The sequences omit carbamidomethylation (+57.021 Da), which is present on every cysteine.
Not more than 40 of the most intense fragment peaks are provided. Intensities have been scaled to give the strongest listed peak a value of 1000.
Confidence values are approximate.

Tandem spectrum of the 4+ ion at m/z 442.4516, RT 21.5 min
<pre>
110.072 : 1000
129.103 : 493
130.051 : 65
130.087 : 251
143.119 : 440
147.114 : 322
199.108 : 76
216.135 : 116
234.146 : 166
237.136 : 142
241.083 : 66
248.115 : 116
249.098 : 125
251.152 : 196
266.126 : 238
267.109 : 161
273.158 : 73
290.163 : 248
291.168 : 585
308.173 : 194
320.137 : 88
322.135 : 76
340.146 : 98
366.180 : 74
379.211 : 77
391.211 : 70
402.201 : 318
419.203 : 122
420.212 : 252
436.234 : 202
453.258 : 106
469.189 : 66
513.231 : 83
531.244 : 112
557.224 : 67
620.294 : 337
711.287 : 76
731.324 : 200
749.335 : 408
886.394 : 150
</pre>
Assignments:
| m/z | ion |
|---|---|
| 110.072 | imm(H) |
| 129.103 | y1-H2O |
| 130.087 | y1-NH3 |
| 147.114 | y1 |
| 216.135 | y2-H2O |
| 234.146 | y2 |
| 237.136 | VH internal |
| 249.098 | HE-H2O internal |
| 251.152 | b2 |
| 266.126 | y5-H2O++ |
| 267.109 | HE internal |
| 273.158 | y3-H2O |
| 291.168 | y3 |
| 366.180 | VHE internal |
| 379.211 | b3 |
| 402.201 | y4-H2O |
| 420.212 | y4 |
| 531.244 | y5-H2O |
| 620.294 | y6 |
| 731.324 | y7-H2O |
| 749.335 | y7 |
| 886.394 | y8 |
Possible sequences: {"LHQQDCVHEAEEGSK": "high"}
PTMs: only the fixed ones | Theoretical neutral mass: 1765.7690 Da | Precursor mass error: +4.7 ppm | Backbone bonds with an ion: 9 of 14 | Protein's organism: Homo sapiens | Measured neutral mass: 1765.777 Da | Order not shown by the fragments: L1-H2, Q4-V7, A10-E11

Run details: Sample origin: Homo sapiens. MS2 fragmentation method: HCD.